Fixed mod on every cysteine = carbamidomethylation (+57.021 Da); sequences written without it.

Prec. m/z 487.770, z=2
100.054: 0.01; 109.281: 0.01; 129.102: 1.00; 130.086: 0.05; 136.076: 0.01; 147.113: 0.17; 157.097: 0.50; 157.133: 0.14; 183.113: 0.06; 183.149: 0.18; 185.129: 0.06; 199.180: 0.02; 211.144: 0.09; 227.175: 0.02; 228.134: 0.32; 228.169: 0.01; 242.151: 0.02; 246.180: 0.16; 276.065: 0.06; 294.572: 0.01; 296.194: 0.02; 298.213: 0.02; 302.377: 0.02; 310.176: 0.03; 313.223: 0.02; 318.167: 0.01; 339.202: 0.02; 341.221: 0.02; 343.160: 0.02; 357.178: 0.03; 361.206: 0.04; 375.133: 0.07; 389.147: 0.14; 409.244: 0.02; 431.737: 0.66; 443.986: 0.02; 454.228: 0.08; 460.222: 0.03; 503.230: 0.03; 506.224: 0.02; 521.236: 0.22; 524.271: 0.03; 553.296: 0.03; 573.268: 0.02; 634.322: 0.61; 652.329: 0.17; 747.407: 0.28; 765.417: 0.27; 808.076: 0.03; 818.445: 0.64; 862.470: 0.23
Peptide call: GVALLCDVK - almost certain
Elemental formula: C42H75N11O13S
Share of listed intensity explained: 68%
Backbone bonds with an ion: 7 of 8
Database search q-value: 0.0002
From protein: Male fertility factor kl3 (kl-3, A8Y5B7)
Measured neutral mass: 973.525 Da
Order taken from the database: G1-V2
Fragment ions: {"y1": 147.113, "y2": 246.180, "y3": 361.206, "y4": 521.236, "y5": 634.322, "y6": 747.407, "y7": 818.445, "b2": 157.097, "b3": 228.134, "b4": 341.221, "y1-NH3": 130.086, "y2-H2O": 228.169, "y4-H2O": 503.230, "a2": 129.102, "a4": 313.223, "AL-CO internal": 157.133, "AL internal": 185.129, "LL-CO internal": 199.180, "LL internal": 227.175, "CD internal": 276.065, "ALL internal": 298.213, "CDV internal": 375.133, "LCD internal": 389.147}

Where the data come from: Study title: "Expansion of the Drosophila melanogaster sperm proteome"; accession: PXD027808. The sample is from Drosophila melanogaster. Sample details: strain: w1118; material: sperm from seminal vesicles; time: 7 days old; medium: cornmeal medium. The proteins underwent trypsin digestion. Instrument = Q Exactive.